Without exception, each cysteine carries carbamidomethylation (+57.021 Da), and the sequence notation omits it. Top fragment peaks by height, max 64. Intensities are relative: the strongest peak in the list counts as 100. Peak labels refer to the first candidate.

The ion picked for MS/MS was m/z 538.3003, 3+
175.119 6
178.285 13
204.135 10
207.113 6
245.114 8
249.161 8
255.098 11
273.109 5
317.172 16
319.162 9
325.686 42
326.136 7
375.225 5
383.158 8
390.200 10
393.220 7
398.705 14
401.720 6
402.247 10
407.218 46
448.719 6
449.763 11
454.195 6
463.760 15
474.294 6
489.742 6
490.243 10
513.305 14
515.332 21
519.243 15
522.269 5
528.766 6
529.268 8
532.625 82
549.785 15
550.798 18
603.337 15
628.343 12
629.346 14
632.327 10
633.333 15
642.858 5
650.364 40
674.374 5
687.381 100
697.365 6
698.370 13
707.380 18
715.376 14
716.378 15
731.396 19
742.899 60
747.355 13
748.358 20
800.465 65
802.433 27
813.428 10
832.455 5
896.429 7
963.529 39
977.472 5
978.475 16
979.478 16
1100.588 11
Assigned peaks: 175.119: y1 +R | 402.247: y3 +VQ | 515.332: y4 +L | 687.381: y6 +GD | 800.465: y7 +I | 963.529: y8 +Y | 1100.588: y9 +H | 550.798: y9++ | 642.858: y11++ +AI | 707.380: y12++ +E | 742.899: y13++ +A | 513.305: b5 | 650.364: b6 +H | 325.686: b6++ | 813.428: b7 +Y | 407.218: b7++ | 463.760: b8++ +I | 549.785: b10++ +GD | 698.370: y12-H2O++ | 633.333: b6-NH3 | 317.172: b6-NH3++ | 398.705: b7-NH3++ | 532.625: prec-NH3+++
Proposed peptides:
  KAEAIHYIGDLVQR (confident)
Elemental formula: C72H117N21O21
Theoretical neutral mass: 1611.8733 Da
Precursor error: +3.6 ppm
Bonds covered: 10 of 13
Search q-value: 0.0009
From protein: DNA-directed RNA polymerase subunit alpha (rpoA, P0A7Z6)
Location: 271-284
Protein's organism: Escherichia coli
Measured neutral mass: 1611.879 Da
Specificity: one end was not made by the enzyme
Stretches of unproven order: A4-I5, G9-D10, V12-Q13

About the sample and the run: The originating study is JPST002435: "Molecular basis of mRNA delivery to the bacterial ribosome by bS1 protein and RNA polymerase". The sample under study is from Escherichia coli. Enzyme: trypsin. Acquisition details: instrument Orbitrap Fusion Lumos, fragmentation HCD.